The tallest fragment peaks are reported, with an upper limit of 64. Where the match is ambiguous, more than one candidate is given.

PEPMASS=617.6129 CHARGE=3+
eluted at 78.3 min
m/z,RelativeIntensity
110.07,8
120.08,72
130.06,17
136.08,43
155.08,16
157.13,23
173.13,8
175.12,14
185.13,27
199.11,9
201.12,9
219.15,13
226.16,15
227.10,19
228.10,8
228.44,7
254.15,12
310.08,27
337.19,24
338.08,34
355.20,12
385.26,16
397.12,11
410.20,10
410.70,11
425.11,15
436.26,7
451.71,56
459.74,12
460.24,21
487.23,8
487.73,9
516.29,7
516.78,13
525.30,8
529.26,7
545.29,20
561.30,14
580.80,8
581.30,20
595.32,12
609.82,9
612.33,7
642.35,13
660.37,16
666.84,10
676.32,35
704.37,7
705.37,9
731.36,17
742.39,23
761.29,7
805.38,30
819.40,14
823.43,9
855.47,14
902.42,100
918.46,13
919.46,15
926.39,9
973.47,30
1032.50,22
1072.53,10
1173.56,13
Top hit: C[Trioxidation]WSPGVTVAPEMC[Carbamidomethyl]PIR (fairly confident)
PTMs: trioxidation on C1 and carbamidomethylation on C13; Monoisotopic mass: 1849.8161 Da; Intensity explained: 39%; Cleavages seen: 10 of 15; From protein: Fibrillin-1 (Fbn1, A6HPX0); Species: Rattus norvegicus; Order taken from the database: C1-W2, P4-V6, P10-E11, P14-I15
Marked peaks: y1 at 175.12 | PGV internal at 254.15 | a2 at 310.08 | b2 at 338.08 | PGVT internal at 355.20 | y3 at 385.26 | a3 at 397.12 | b3 at 425.11 | y7^2+ at 451.71 | y8^2+ at 487.23 | y8^2+ isotope at 487.73 | PGVTVA internal at 525.30 | y4 at 545.29 | y5 at 676.32 | b7-18 at 761.29 | y7 at 902.42 | y8 at 973.47 | y9 at 1072.53 | y10 at 1173.56

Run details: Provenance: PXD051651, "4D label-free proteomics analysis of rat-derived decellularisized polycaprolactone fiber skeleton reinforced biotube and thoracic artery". The biological source of the sample is Rattus norvegicus. The enzyme used for digestion was trypsin. How were the spectra acquired? On Orbitrap Fusion, using HCD.